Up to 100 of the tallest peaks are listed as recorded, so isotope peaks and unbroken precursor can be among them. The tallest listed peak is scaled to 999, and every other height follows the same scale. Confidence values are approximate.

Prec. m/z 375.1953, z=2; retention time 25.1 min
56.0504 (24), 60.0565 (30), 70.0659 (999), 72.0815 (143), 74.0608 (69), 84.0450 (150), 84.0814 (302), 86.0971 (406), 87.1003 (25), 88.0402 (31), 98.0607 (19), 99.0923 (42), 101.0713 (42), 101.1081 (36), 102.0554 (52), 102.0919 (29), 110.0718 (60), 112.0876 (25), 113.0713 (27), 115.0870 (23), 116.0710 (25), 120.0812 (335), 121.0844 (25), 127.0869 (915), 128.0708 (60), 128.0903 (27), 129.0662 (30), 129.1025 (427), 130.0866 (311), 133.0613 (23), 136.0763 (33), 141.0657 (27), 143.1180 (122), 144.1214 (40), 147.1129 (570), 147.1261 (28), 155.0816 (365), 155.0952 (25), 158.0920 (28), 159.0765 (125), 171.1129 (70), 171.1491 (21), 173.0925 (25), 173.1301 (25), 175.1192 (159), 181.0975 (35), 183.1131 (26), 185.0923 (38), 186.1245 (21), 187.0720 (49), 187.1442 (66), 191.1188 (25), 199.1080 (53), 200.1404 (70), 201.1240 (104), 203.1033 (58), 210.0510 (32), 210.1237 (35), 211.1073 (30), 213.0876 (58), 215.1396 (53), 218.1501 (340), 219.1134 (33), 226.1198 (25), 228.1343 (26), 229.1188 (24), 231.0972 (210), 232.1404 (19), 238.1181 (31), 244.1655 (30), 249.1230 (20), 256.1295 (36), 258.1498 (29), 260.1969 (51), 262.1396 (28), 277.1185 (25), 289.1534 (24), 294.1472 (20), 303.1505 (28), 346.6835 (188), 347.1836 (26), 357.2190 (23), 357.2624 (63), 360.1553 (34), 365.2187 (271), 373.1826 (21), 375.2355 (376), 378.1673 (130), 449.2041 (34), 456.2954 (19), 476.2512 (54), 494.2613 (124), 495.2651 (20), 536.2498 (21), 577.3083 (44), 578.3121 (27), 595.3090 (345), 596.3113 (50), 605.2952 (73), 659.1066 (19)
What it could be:
  GPTEFAK	near certain
Modified residues: none
Elemental formula: C34H52N8O11
Intensity explained: 70%
Cleavages seen: 6 of 6
Protein's organism: Caenorhabditis elegans
Neutral mass: 748.376 Da
Residues whose order the peaks leave open: none
What each peak is: y1 147.1129 | y2 218.1501 | y3 365.2187 | y4 494.2613 | y5 595.3090 | y6++ 346.6835 | b2 155.0816 | b3 256.1295 | y1-H2O 129.1025 | y1-NH3 130.0866 | y2-H2O 200.1404 | y2-NH3 201.1240 | y4-H2O 476.2512 | y5-H2O++ 289.1534 | b3-H2O 238.1181 | a2 127.0869 | a3 228.1343 | internal PT-CO 171.1129 | internal PT-H2O 181.0975 | internal FA-CO 191.1188 | internal PT 199.1080 | internal TE-CO 203.1033 | internal TE-H2O 213.0876 | internal FA 219.1134 | internal TE 231.0972 | internal EF-CO 249.1230 | internal EF 277.1185 | internal TEF-H2O 360.1553 | internal TEF 378.1673 | internal TEFA 449.2041 | P immonium 70.0659 | T immonium 74.0608 | E-H2O immonium 84.0450 | K-NH3 immonium 84.0814 | K immonium 101.1081 | E immonium 102.0554 | F immonium 120.0812 | F immonium isotope 121.0844 | a2 isotope 128.0903 | y6++ isotope 347.1836 | y4 isotope 495.2651 | y5 isotope 596.3113

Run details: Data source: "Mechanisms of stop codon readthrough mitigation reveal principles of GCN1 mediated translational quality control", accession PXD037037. The study covers Caenorhabditis elegans and Homo sapiens. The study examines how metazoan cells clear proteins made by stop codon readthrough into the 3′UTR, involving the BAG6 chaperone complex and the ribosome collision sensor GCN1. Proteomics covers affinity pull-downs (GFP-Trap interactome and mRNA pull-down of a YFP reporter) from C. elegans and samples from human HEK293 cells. Proteins were cut into peptides with trypsin. The spectra come from Q Exactive HF, and fragmentation was by HCD.